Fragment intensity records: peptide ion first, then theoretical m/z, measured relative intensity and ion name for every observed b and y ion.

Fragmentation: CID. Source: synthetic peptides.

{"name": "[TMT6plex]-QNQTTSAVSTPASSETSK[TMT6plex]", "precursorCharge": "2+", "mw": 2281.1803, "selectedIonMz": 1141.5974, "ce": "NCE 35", "x": [358.229, 376.276, 463.308, 472.272, 564.355, 600.330, 693.398, 701.378, 780.430, 802.426, 841.936, 867.462, 889.458, 938.499, 960.495, 1035.552, 1059.563, 1146.595, 1223.632, 1247.643, 1322.700, 1393.737, 1415.733, 1480.769, 1502.765, 1581.817, 1589.797, 1682.865, 1718.839, 1810.923, 1819.887, 1906.919, 1924.966], "int": [3, 6, 6, 3, 14, 11, 4, 12, 8, 10, 2, 12, 11, 7, 25, 100, 54, 3, 49, 22, 18, 12, 5, 12, 4, 9, 1, 7, 6, 2, 2, 4, 6], "ion": ["b1+", "y1+", "y2+", "b2+", "y3+", "b3+", "y4+", "b4+", "y5+", "b5+", "y15++", "y6+", "b6+", "y7+", "b7+", "y8+", "b8+", "b9+", "y10+", "b10+", "y11+", "y12+", "b12+", "y13+", "b13+", "y14+", "b14+", "y15+", "b15+", "y16+", "b16+", "b17+", "y17+"]}

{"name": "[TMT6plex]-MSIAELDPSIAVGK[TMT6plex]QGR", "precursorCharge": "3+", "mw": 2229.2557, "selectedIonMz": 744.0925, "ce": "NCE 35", "x": [361.211, 448.243, 529.338, 561.327, 621.380, 632.364, 678.893, 717.457, 735.435, 761.406, 774.478, 835.475, 873.547, 874.491, 935.533, 944.584, 989.518, 1028.579, 1086.570, 1241.753], "int": [1, 1, 1, 2, 100, 2, 1, 1, 2, 3, 2, 2, 1, 3, 2, 3, 29, 2, 1, 1], "ion": ["b1+", "b2+", "y8++", "b3+", "y10++", "b4+", "y11++", "y4+", "y12++", "b5+", "y5+", "y14++", "y6+", "b6+", "y16++", "y7+", "b7+", "b16++", "b8+", "y10+"]}

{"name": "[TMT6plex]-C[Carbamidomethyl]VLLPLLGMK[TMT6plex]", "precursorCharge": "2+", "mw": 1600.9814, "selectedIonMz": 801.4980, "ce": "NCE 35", "x": [376.276, 390.201, 489.269, 507.316, 564.338, 602.353, 677.422, 715.437, 790.506, 812.490, 887.559, 925.574, 1000.643, 1038.658, 1095.680, 1113.727, 1212.795, 1226.720], "int": [10, 19, 24, 4, 22, 57, 11, 69, 2, 1, 100, 7, 21, 7, 3, 16, 8, 3], "ion": ["y1+", "b1+", "b2+", "y2+", "y3+", "b3+", "y4+", "b4+", "y5+", "b5+", "y6+", "b6+", "y7+", "b7+", "b8+", "y8+", "y9+", "b9+"]}

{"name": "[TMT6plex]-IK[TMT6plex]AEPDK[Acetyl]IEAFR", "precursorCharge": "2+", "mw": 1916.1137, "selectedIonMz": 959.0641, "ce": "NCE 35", "x": [322.187, 343.254, 393.224, 522.267, 556.839, 609.312, 635.351, 641.892, 698.434, 700.512, 762.956, 771.549, 787.941, 798.474, 805.457, 872.008, 900.592, 920.484, 997.645, 1017.536, 1112.672, 1146.579, 1217.616, 1282.777, 1395.861, 1524.904, 1574.874, 1595.941, 1743.009], "int": [2, 6, 11, 4, 12, 1, 3, 12, 11, 20, 24, 24, 15, 22, 100, 5, 61, 2, 2, 55, 78, 7, 17, 5, 4, 12, 10, 2, 7], "ion": ["y2+", "b1+", "y3+", "y4+", "b6++", "y10++", "y5+", "b7++", "b8++", "b2+", "b9++", "b3+", "y11++", "b10++", "y6+", "b11++", "b4+", "y7+", "b5+", "y8+", "b6+", "y9+", "y10+", "b7+", "b8+", "b9+", "y11+", "b10+", "b11+"]}

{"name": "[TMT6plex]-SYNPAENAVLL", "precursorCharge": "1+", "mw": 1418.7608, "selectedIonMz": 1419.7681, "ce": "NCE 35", "x": [480.266, 594.308, 691.361, 762.398, 826.467, 891.441, 1005.484, 1076.521, 1175.589, 1288.673], "int": [2, 13, 2, 7, 2, 22, 23, 55, 100, 78], "ion": ["b2+", "b3+", "b4+", "b5+", "y8+", "b6+", "b7+", "b8+", "b9+", "b10+"]}

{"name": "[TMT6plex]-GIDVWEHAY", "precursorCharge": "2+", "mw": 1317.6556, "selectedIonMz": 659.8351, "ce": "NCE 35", "x": [390.177, 515.303, 516.743, 519.220, 533.780, 569.298, 614.371, 705.299, 800.450, 804.367, 929.493, 1066.552], "int": [6, 17, 2, 2, 100, 76, 9, 2, 12, 6, 46, 2], "ion": ["y3+", "b3+", "y8++", "y4+", "b7++", "b8++", "b4+", "y5+", "b5+", "y6+", "b6+", "b7+"]}

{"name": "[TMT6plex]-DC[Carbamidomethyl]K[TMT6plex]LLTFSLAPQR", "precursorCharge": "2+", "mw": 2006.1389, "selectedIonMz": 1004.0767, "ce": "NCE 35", "x": [345.197, 400.230, 471.267, 505.228, 584.352, 595.354, 668.889, 671.383, 712.405, 751.966, 768.947, 804.465, 818.452, 831.982, 862.486, 917.021, 919.500, 975.570, 1032.584, 1088.654, 1145.668, 1189.702, 1336.770, 1423.802, 1502.926, 1536.886, 1607.923, 1662.956, 1833.034], "int": [3, 7, 3, 1, 2, 2, 2, 5, 8, 2, 6, 11, 6, 100, 5, 6, 11, 12, 7, 7, 6, 2, 3, 3, 1, 4, 11, 3, 3], "ion": ["b1+", "y3+", "y4+", "b2+", "y5+", "b6++", "b7++", "y6+", "b8++", "y11++", "b9++", "b10++", "y7+", "y12++", "b3+", "b12++", "y8+", "b4+", "y9+", "b5+", "y10+", "b6+", "b7+", "b8+", "y11+", "b9+", "b10+", "y12+", "b12+"]}